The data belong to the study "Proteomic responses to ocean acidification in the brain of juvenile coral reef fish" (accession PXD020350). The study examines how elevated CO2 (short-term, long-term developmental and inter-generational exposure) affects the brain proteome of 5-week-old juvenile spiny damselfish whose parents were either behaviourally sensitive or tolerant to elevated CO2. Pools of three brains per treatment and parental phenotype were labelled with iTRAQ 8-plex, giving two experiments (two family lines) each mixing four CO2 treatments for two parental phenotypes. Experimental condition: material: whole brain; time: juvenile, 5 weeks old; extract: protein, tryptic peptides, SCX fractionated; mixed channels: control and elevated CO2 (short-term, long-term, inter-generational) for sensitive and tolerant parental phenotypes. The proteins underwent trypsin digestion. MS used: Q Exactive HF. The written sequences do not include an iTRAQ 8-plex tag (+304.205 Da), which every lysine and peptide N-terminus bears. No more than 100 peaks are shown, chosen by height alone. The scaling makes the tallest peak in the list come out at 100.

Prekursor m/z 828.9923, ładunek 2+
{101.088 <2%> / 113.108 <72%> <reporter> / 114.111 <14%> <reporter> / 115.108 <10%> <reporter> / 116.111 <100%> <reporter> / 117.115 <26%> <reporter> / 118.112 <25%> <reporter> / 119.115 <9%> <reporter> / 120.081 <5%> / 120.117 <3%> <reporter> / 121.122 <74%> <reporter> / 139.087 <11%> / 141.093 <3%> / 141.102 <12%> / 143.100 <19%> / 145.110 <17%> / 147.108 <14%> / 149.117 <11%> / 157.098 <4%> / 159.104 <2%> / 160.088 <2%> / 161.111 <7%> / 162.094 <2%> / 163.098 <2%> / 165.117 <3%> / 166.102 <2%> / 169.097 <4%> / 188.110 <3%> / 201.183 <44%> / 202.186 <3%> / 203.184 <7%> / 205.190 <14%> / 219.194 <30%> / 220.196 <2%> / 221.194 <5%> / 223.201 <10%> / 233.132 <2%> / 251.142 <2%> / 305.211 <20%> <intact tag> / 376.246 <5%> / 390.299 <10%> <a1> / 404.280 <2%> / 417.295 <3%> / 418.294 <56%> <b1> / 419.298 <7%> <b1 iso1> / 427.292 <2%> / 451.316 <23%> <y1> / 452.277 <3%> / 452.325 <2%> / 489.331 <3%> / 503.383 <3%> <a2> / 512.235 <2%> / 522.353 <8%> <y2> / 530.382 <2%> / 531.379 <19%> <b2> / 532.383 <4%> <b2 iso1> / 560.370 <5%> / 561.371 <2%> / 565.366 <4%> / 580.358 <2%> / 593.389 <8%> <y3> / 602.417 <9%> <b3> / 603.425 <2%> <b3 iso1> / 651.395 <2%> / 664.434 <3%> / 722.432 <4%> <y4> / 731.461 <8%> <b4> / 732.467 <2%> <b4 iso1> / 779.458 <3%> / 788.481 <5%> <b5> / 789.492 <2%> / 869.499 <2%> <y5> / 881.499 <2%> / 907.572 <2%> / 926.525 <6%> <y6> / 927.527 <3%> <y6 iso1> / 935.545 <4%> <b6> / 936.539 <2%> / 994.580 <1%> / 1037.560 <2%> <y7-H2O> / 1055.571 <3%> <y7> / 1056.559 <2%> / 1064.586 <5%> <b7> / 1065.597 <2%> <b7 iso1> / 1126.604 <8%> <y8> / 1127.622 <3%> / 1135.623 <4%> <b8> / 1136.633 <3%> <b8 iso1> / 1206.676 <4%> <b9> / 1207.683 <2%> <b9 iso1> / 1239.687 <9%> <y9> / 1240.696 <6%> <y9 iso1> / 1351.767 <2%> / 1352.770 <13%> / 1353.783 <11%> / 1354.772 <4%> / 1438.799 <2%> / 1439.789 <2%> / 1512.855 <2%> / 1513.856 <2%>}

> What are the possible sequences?
IIAEGFEAAK (prob. 99%)

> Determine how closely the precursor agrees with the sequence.
Against the calculated m/z of 828.9927, the error is -0.4 ppm.

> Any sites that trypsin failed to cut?
No missed sites.

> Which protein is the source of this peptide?
Chaperonin containing TCP1, subunit 6A (zeta 1) (A0A3Q1FPK8), residues 118 to 127; number of other genes with the same peptide: 2.

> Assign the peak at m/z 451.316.
m/z 451.316 is identified as y1, representing the last residue (K), charge 1+.